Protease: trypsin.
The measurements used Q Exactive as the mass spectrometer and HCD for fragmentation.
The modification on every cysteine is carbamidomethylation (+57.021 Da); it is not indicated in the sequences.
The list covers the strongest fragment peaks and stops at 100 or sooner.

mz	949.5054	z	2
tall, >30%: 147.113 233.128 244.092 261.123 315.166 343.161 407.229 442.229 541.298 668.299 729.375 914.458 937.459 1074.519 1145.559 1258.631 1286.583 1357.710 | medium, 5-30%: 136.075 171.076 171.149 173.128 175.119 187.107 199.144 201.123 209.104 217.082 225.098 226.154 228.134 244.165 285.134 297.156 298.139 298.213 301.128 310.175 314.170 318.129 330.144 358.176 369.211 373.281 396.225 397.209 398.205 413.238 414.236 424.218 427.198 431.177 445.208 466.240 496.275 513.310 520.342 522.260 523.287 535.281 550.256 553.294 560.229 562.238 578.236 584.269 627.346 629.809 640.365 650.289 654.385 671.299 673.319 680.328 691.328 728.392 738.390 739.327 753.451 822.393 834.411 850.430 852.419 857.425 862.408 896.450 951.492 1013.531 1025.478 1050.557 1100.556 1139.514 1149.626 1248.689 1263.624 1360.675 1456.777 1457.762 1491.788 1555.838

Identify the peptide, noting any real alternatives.
GADVVVVLAHSGLSADPYK
Posterior probability: 99%

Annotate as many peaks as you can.
407.229 (y3); 343.161 (b4); 244.092 (b3); 442.229 (b5); 315.166 (a4); 541.298 (b6); 233.128 (internal-PY-CO); 1258.631 (y12); 1145.559 (y11); 1074.519 (y10); 1357.710 (y13); 937.459 (y9); 261.123 (internal-PY); 147.113 (y1); 136.075 (Imm-Y); 1456.777 (y14); 414.236 (a5); 310.175 (y2); 199.144 (internal-VV); 424.218 (b5-H2O); 850.430 (y8); 640.365 (b7); 680.328 (y6); 1491.788 (b16); 314.170 (internal-DVV); 201.123 (internal-LS); 171.149 (internal-VV-CO); 173.128 (internal-LS-CO); 225.098 (internal-HS); 522.260 (y4); 298.213 (internal-VVV); 209.104 (internal-AH); 753.451 (b8); 1555.838 (y15); 523.287 (b6-H2O); 413.238 (internal-DVVV)

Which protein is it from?
2',3'-cyclic-nucleotide 2'-phosphodiesterase/3'-nucleotidase (cpdB, P08331), residues 216 to 234.

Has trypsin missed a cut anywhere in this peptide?
Missed cleavages: none.

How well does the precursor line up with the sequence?
Calculation gives m/z 949.5045, hence an error of +0.9 ppm.

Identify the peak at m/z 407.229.
That's y3 at m/z 407.229, in other words the last 3 residues (PYK), charge 1+.